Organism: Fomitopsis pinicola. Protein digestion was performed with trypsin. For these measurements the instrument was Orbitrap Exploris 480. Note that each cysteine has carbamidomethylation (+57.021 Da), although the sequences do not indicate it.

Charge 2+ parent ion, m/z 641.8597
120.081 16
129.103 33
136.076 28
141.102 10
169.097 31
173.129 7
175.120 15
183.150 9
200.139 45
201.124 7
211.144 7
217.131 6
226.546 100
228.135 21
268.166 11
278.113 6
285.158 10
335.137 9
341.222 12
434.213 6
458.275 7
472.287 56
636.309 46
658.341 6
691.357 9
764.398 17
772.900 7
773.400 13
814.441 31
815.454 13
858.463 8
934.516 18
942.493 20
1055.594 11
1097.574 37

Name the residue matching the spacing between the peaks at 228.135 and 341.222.
Spacing 113.087 -> leucine or isoleucine (L/I), residue mass 113.084.

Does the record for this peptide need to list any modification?
No, none.

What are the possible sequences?
  NILQGVADPSLR, probability 99%

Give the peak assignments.
y1 175.120; y4 472.287; y6 658.341; y8 814.441; y9 942.493; y10 1055.594; b2 228.135; b3 341.222; a2 200.139; QGV internal 285.158

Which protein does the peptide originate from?
Glycosyltransferase family 4 protein (DAEQUDRAFT_761581, A0A165TYH1, Daedalea quercina), residues 325 to 336 (shared; other genes: 1).

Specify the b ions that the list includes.
b2 and b3.

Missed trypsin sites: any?
None present.